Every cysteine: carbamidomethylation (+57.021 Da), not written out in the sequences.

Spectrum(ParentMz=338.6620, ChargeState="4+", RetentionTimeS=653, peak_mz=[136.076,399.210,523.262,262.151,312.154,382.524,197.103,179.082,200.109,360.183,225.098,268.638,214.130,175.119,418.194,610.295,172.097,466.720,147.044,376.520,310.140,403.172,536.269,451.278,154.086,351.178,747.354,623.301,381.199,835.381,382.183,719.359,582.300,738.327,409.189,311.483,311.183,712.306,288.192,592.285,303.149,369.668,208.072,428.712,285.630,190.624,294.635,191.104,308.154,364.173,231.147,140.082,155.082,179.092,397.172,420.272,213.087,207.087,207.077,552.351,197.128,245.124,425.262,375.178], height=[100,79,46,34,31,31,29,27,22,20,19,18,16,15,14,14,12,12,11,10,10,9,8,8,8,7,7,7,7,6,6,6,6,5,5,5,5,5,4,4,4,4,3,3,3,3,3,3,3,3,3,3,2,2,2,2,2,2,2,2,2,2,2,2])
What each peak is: 136.076 = imm. Y | 175.119 = y1 | 179.082 = a1 | 191.104 = y3-H2O²⁺ | 197.103 = int SH-CO | 200.109 = y3²⁺ | 207.077 = b1 | 207.087 = int SH-H2O | 213.087 = int PD | 214.130 = int GR | 225.098 = int SH | 245.124 = y2-NH3 | 262.151 = y2 | 268.638 = y4²⁺ | 303.149 = y5-H2O²⁺ | 310.140 = int PPD | 311.183 = int GRP | 311.483 = y8³⁺ | 312.154 = y5²⁺ | 369.668 = y6²⁺ | 381.199 = y3-H2O | 382.183 = y3-NH3 | 382.524 = y10³⁺ | 397.172 = int PPDS | 399.210 = y3 | 403.172 = b3-NH3 | 409.189 = y7-H2O²⁺ | 418.194 = y7²⁺ | 466.720 = y8²⁺ | 536.269 = y4 | 623.301 = y5 | 712.306 = b6-NH3 | 738.327 = y6 | 835.381 = y7
Candidates:
1. [+43.0058]-YGRPPDSHHSR: secure
Mods: carbamylation on the N-terminus; Chemical formula: C56H82N22O18; Calculated monoisotopic mass: 1350.6177 Da; Precursor error: +0.8 ppm; Backbone bonds with an ion: 9 of 10; Source protein: Serine/arginine-rich splicing factor 2 (SRSF2, Q01130); Location: 92-102; Taxon: Homo sapiens; Precursor neutral mass: 1350.619 Da; Residues whose order the peaks leave open: G2-R3

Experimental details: Taxonomy: Homo sapiens. The sample: clinical group: histologically normal; time: adult; material: CD4+ T cells; extract: basic reversed-phase peptide fractionation; method: basic reversed-phase fractionation, LTQ Orbitrap Elite; fraction: 06. Digestion was done with trypsin. Fragmentation: HCD.